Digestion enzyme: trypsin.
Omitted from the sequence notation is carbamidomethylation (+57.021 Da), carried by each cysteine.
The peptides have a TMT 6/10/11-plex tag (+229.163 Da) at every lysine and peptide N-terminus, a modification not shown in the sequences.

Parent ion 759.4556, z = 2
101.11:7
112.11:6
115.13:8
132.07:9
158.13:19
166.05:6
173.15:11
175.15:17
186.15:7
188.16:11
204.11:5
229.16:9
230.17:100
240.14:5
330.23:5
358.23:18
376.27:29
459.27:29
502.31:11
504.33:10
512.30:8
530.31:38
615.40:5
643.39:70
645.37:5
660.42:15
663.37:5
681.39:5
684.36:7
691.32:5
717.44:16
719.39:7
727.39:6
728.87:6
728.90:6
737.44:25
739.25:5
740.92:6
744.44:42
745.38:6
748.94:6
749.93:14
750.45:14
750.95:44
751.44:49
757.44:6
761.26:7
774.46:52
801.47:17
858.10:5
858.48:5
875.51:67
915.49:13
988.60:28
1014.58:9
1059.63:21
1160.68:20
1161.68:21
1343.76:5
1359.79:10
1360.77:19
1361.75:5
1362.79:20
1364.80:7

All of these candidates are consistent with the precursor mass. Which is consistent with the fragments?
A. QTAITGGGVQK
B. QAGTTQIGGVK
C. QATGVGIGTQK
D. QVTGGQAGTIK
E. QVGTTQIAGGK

A.

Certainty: secure, 99%
Explained peaks: intact tag 230.17; a1 330.23; b1 358.23; y1 376.27; b2 459.27; a3 502.31; y2 504.33; b3-H2O 512.30; b3 530.31; a4 615.40; b4 643.39; y4 660.42; y5 717.44; b5 744.44; prec-H2O 2+ 750.45; prec-NH3 2+ 750.95; prec-NH3 2+ M+1 751.44; y6-NH3 757.44; y6 774.46; b6 801.47; b7 858.48; y7 875.51; b8 915.49; y8 988.60; b9 1014.58; y9 1059.63; y10 1160.68; y10 M+1 1161.68